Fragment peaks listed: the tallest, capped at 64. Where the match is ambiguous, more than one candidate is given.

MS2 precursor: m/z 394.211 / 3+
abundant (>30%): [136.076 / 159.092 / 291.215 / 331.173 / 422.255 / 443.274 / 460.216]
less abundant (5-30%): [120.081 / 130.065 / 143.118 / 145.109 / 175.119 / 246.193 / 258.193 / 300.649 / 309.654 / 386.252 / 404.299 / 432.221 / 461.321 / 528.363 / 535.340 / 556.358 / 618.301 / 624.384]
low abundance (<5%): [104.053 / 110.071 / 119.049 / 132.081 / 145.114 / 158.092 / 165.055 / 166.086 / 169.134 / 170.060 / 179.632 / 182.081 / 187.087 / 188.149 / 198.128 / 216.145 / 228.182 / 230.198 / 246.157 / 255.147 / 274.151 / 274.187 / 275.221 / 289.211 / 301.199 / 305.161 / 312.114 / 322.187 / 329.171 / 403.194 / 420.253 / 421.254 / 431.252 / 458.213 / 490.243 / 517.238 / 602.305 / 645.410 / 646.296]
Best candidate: (itraq4)-ADEWLMK(itraq4), 0.90
Modifications: an iTRAQ 4-plex tag on the N-terminus and an iTRAQ 4-plex tag on K7
Monoisotopic mass: 1179.6202 Da
Intensity explained: 47%
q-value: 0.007
Measured neutral mass: 1179.611 Da
Annotation:
mz,ion
104.053,Imm-M
145.109,cleaved tag
159.092,Imm-W
188.149,a1
216.145,b1
274.187,y1-NH3
291.215,y1
331.173,b2
422.255,y2
432.221,a3
460.216,b3
535.340,y3
618.301,a4
646.296,b4

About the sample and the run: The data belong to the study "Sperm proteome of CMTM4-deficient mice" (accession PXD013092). The sample analysed here came from Mus musculus. Protein cleavage by trypsin. Spectrometer: Q Exactive.